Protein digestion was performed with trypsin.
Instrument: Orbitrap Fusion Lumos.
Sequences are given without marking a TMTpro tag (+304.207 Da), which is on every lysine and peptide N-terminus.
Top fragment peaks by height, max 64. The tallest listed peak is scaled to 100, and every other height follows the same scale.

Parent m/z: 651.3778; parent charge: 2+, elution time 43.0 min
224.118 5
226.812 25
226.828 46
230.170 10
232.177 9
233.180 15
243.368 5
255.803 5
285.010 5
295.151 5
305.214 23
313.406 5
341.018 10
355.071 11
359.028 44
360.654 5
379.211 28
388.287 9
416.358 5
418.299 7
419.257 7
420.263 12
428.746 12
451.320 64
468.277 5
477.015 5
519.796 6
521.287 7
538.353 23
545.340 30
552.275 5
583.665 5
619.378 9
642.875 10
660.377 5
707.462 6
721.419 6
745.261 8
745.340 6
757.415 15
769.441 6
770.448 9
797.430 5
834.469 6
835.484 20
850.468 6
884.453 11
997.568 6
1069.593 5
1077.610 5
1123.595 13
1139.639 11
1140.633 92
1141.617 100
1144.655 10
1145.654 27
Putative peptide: ISHDVISAR - 98%
Mods: only the fixed ones; Mass error: -1.0 ppm; Bond coverage: 5 of 8; Precursor neutral mass: 1300.741 Da
Annotated peaks:
mz,ion
545.340,y5
379.211,b4^2
305.214,whole tag
757.415,b4
428.746,b5^2
884.453,y8
418.299,b1
519.796,b7-H2O^2
797.430,y7
660.377,y6